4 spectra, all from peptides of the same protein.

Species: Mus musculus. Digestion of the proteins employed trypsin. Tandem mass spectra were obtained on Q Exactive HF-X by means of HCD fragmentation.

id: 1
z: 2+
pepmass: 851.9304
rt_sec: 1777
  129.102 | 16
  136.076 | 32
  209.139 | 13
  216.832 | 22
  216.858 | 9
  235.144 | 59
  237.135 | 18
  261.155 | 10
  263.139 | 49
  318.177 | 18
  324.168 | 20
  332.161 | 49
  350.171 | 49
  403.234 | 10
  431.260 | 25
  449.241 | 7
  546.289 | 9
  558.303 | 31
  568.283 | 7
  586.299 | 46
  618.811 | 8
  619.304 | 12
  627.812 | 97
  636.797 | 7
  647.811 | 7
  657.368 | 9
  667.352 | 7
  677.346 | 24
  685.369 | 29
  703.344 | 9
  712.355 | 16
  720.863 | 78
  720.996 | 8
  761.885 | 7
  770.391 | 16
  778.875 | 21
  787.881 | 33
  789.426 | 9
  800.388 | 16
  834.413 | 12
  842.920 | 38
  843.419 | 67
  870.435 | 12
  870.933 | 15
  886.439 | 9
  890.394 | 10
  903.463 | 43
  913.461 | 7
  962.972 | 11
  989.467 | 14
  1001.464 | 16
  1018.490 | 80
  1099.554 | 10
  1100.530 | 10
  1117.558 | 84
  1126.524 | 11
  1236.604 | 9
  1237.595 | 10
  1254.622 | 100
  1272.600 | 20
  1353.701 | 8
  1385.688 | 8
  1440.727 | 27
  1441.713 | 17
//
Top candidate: YVSVHVDNSRDLGNK [99%]
Annotated peaks: 1254.62 -> y_11; 627.81 -> y_11 2+; 1117.56 -> y_10; 1018.49 -> y_9; 720.86 -> y_13 2+; 843.42 -> prec-NH3 2+; 235.14 -> a_2; 332.16 -> b_3-H2O; 350.17 -> b_3; 263.14 -> b_2; 586.30 -> b_5; 903.46 -> y_8; 842.92 -> prec-H2O 2+; 136.08 -> imm(Y); 558.30 -> a_5; 685.37 -> b_6; 1440.73 -> y_13; 431.26 -> y_4; 677.35 -> y_12 2+; 778.88 -> b_14 2+; 1272.60 -> b_11; 324.17 -> int. SVH; 237.14 -> int. VH; 318.18 -> y_3; 712.36 -> y_13-NH3 2+; 129.10 -> y_1-H2O; 800.39 -> b_7; 770.39 -> y_14 2+; 1001.46 -> b_9; 209.14 -> int. VH-CO; 619.30 -> y_11-NH3 2+; 261.16 -> y_2; 1100.53 -> y_10-NH3; 1237.60 -> y_11-NH3; 1099.55 -> y_10-H2O; 789.43 -> y_7; 657.37 -> a_6; 886.44 -> y_8-NH3; 1236.60 -> y_11-H2O; 546.29 -> y_5; 1385.69 -> b_12; 1353.70 -> y_12; 618.81 -> y_11-H2O 2+; 761.89 -> y_14-NH3 2+; 667.35 -> b_6-H2O; 568.28 -> b_5-H2O; 449.24 -> b_4; 636.80 -> b_11 2+

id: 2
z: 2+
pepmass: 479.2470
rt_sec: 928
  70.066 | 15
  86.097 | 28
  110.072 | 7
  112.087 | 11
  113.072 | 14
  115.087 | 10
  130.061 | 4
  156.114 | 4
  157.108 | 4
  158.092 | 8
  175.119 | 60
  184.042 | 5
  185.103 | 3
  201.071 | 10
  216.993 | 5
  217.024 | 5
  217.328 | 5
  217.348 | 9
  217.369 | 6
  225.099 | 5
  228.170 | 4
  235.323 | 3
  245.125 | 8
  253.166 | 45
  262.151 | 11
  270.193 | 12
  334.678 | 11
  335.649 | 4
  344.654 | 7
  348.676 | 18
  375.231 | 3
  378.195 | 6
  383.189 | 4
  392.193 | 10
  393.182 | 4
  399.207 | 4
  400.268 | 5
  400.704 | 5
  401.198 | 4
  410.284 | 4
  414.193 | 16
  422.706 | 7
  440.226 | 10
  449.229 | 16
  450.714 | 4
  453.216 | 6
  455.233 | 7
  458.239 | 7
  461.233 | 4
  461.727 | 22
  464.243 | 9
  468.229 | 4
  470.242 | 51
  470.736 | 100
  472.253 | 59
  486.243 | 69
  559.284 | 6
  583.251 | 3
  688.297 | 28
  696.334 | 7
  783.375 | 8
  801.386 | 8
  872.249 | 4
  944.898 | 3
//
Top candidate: LRSDSHSR [99%]
Annotated peaks: 470.74 -> prec-NH3 2+; 486.24 -> y_4; 175.12 -> y_1; 472.25 -> b_4; 470.24 -> prec-H2O 2+; 253.17 -> b_2-NH3; 86.10 -> imm(L/I); 688.30 -> y_6; 348.68 -> b_6 2+; 414.19 -> y_7-NH3 2+; 270.19 -> b_2; 262.15 -> y_2; 112.09 -> imm(R-NH3); 392.19 -> b_7 2+; 245.13 -> y_2-NH3; 783.38 -> b_7; 158.09 -> y_1-NH3; 110.07 -> imm(H); 422.71 -> y_7 2+; 344.65 -> y_6 2+; 559.28 -> b_5; 225.10 -> int. SH; 468.23 -> y_4-H2O; 335.65 -> y_6-H2O 2+; 383.19 -> b_7-H2O 2+; 399.21 -> y_3; 157.11 -> y_1-H2O

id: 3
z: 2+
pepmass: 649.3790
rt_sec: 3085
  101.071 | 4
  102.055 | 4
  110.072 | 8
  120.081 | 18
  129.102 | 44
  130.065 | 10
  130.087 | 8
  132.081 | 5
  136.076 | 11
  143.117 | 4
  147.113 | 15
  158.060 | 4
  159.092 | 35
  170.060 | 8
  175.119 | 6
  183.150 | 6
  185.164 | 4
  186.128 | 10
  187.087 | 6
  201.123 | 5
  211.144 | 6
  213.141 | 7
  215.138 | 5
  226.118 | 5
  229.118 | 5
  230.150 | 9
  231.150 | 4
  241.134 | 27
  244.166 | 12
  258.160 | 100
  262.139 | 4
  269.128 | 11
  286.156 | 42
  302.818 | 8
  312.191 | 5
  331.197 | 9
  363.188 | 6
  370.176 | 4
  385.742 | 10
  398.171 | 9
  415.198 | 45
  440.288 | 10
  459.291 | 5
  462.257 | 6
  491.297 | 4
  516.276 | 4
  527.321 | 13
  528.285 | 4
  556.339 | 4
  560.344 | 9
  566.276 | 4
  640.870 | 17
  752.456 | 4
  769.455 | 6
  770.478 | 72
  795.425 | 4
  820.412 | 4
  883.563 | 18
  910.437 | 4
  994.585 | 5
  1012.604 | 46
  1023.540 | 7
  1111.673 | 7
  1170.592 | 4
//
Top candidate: WVELPITKSPK [99%]
Annotated peaks: 258.16 -> a_2; 770.48 -> y_7; 1012.60 -> y_9; 415.20 -> b_3; 129.10 -> y_1-H2O; 286.16 -> b_2; 159.09 -> imm(W); 883.56 -> y_8; 640.87 -> prec-NH3 2+; 147.11 -> y_1; 527.32 -> int. PITKS; 244.17 -> y_2; 440.29 -> int. PITK; 385.74 -> y_7 2+; 560.34 -> y_5; 230.15 -> int. TK; 331.20 -> y_3; 130.09 -> y_1-NH3; 1111.67 -> y_10; 183.15 -> int. LP-CO; 211.14 -> int. LP; 312.19 -> int. PIT; 201.12 -> int. VE-CO; 229.12 -> int. VE; 215.14 -> int. IT; 459.29 -> y_4; 102.06 -> imm(E); 556.34 -> y_10 2+; 528.29 -> b_4
Likely co-fragmented peptide: KFLDGIYVSEK (2+, m/z 649.85): 363.19 -> y_3; 462.26 -> y_4; 795.43 -> y_7; 1023.54 -> y_9

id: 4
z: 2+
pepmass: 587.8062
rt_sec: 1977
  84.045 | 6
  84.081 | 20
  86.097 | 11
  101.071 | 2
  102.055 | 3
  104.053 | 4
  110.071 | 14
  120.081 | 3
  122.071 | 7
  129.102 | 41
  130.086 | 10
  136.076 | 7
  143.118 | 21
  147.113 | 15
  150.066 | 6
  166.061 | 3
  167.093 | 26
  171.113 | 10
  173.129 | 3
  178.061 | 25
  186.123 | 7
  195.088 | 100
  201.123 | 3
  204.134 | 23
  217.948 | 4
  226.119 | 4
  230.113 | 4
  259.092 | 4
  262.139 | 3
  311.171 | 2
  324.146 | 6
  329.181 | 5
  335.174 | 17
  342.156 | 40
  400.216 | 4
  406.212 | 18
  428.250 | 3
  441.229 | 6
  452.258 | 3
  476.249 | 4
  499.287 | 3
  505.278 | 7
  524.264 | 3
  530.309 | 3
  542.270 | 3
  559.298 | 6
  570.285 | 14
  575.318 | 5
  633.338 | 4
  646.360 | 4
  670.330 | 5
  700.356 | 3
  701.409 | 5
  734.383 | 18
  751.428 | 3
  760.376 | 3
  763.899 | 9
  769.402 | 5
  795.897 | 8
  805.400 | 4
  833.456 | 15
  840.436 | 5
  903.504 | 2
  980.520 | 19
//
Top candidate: GHFVTQVAMGK [99%]
Annotated peaks: 195.09 -> b_2; 129.10 -> y_1-H2O; 342.16 -> b_3; 167.09 -> a_2; 204.13 -> y_2; 143.12 -> int. VA-CO; 84.08 -> imm(K-NH3); 980.52 -> y_9; 734.38 -> y_7; 406.21 -> y_4; 335.17 -> y_3; 833.46 -> y_8; 147.11 -> y_1; 110.07 -> imm(H); 171.11 -> int. VA; 130.09 -> y_1-NH3; 505.28 -> y_5; 186.12 -> y_2-H2O; 441.23 -> b_4; 324.15 -> b_3-H2O; 559.30 -> y_10 2+; 84.05 -> imm(Q-NH3); 840.44 -> b_8; 769.40 -> b_7; 329.18 -> int. VTQ; 670.33 -> b_6; 230.11 -> int. TQ; 104.05 -> imm(M); 400.22 -> int. TQVA; 633.34 -> y_6; 476.25 -> int. FVTQ; 120.08 -> imm(F); 428.25 -> int. VTQV; 542.27 -> b_5; 524.26 -> b_5-H2O; 173.13 -> int. VT-CO; 201.12 -> int. VT; 101.07 -> imm(Q); 311.17 -> int. VTQ-H2O

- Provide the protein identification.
  E3 ubiquitin-protein ligase MYCBP2 (Mycbp2, Q7TPH6).